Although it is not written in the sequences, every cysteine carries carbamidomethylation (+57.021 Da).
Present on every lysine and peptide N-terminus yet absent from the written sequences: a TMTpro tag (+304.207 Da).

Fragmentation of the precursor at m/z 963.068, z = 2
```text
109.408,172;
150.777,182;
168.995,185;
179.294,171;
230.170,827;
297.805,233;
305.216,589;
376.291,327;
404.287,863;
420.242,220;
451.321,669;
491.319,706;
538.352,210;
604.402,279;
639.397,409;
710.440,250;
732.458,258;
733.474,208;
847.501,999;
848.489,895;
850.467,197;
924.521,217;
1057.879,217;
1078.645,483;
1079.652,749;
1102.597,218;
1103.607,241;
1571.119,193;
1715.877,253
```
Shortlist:
  VSLQDPSALATSK 99%
Modifications: only the fixed ones
Monoisotopic mass: 1924.1126 Da
Backbone bonds with an ion: 10 of 12
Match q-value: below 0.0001
Protein: Microtubule-associated protein 2 (Map2, P20357)
Position in protein: 350-362
Neutral mass: 1924.121 Da
Residues whose order the peaks leave open: P6-A8
Labelled peaks:
```text
109.408,172 = ?;
150.777,182 = ?;
168.995,185 = ?;
179.294,171 = ?;
230.170,827 = ?;
297.805,233 = ?;
305.216,589 = intact tag;
376.291,327 = a1;
404.287,863 = b1;
420.242,220 = ?;
451.321,669 = y1;
491.319,706 = b2;
538.352,210 = y2;
604.402,279 = b3;
639.397,409 = y3;
710.440,250 = y4;
732.458,258 = b4;
733.474,208 = ?;
847.501,999 = b5;
848.489,895 = ?;
850.467,197 = ?;
924.521,217 = ?;
1057.879,217 = ?;
1078.645,483 = y8;
1079.652,749 = ?;
1102.597,218 = b8;
1103.607,241 = b8 13C;
1571.119,193 = ?;
1715.877,253 = ?
```

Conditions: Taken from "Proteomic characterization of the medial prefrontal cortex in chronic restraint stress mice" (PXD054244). Species of origin: Mus musculus. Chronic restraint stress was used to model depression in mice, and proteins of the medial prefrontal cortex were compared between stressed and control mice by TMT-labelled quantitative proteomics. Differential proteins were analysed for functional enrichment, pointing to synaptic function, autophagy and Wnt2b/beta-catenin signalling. The digestion used trypsin. Spectra were acquired on Orbitrap Fusion Lumos.